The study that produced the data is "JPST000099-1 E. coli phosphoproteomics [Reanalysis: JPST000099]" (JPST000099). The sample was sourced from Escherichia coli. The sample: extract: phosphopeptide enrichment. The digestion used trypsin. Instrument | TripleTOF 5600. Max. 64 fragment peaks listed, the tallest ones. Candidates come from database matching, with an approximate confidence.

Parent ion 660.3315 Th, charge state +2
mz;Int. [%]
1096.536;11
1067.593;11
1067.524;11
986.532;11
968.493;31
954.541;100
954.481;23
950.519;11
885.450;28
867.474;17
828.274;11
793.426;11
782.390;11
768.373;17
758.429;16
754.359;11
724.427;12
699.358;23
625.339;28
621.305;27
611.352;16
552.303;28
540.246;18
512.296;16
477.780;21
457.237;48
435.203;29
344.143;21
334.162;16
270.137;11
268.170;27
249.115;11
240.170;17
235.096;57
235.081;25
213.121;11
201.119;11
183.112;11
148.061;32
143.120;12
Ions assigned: 148.061 -> y1, 235.096 -> y2, 334.162 -> y3, 344.143 -> b3, 435.203 -> y4, 457.237 -> b4, 552.303 -> b5-H2O, 621.305 -> y6, 699.358 -> b6, 768.373 -> b7-H2O, 885.450 -> b8, 968.493 -> b9-H2O
Peptide call: EDVIIESVTVSE (0.99)
Chemical formula: C56H94N12O24 | Monoisotopic mass: 1318.6504 Da | Explained intensity: 42% | Cleavages seen: 7 of 11 | Source protein: Peptidyl-prolyl cis-trans isomerase B (ppiB, P23869) | Location: 153-164 | Order not fixed by the main ion series: E1-V3, I5-E6, S7-V8